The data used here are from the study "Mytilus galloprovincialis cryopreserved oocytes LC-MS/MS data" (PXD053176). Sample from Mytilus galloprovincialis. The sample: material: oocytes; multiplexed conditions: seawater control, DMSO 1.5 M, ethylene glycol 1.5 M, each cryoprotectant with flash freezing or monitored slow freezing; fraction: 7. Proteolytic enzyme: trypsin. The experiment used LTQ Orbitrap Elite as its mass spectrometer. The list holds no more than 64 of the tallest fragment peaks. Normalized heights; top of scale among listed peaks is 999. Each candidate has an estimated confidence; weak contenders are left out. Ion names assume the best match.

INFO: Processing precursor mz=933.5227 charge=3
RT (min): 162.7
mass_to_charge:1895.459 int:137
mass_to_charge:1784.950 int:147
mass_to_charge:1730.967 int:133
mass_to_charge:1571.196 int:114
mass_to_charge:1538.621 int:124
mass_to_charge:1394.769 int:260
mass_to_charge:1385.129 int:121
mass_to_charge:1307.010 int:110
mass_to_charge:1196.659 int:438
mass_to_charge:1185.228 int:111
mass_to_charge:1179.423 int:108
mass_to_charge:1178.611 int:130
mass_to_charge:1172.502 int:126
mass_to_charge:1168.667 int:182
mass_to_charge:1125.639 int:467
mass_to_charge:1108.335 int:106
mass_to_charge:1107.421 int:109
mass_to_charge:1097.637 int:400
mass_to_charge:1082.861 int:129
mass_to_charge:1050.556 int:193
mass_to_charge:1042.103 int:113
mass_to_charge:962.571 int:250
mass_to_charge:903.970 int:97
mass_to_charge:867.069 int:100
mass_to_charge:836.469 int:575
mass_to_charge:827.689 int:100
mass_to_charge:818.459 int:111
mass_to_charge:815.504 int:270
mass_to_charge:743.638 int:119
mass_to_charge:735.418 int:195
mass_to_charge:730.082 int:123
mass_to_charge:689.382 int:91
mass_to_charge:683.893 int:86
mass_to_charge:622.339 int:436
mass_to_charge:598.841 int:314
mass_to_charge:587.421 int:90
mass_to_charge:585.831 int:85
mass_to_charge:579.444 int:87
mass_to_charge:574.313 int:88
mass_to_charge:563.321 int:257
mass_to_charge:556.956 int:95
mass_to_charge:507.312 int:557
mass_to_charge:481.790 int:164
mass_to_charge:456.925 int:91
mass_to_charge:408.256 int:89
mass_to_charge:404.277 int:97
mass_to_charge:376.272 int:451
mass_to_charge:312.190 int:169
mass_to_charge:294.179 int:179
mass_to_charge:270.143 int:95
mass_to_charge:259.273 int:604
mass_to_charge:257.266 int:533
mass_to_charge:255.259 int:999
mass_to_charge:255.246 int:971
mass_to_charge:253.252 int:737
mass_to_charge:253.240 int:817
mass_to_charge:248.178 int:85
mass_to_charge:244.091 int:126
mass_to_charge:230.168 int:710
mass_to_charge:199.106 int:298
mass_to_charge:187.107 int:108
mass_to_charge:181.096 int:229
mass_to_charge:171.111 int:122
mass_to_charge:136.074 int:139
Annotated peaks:
376.27  y1+
507.31  y2+
622.34  y3+
735.42  y4+
836.47  y5+
1050.56  y7+
1178.61  y8+
587.42  b1+
815.50  b4+
408.26  b4++
962.57  b5+
481.79  b5++
1125.64  b6+
563.32  b6++
1196.66  b7+
598.84  b7++
1394.77  b9+
818.46  y5-H2O+
689.38  b9-NH3++
1730.97  b12-H2O+
1097.64  a6+
270.14  int APT
294.18  int PTL-H2O
312.19  int PTL
136.07  imm. Y
230.17  whole tag
Plausible peptides:
1. [TMT6plex]-K[TMT6plex]GGNFYAPTLLQDVTLDMK[TMT6plex] (confidence 99%)
Formula: C119[13C]12H211N26[15N]3O35S | Calculated mass: 2797.5657 Da | Mass error: -6.9 ppm | Share of listed intensity explained: 46% | Bond coverage: 13 of 18 | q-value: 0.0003 | From protein: Succinate-semialdehyde dehydrogenase (MGAL_10B030456, A0A8B6FPV6) | Residues: 397-415 | Protein's organism: Mytilus galloprovincialis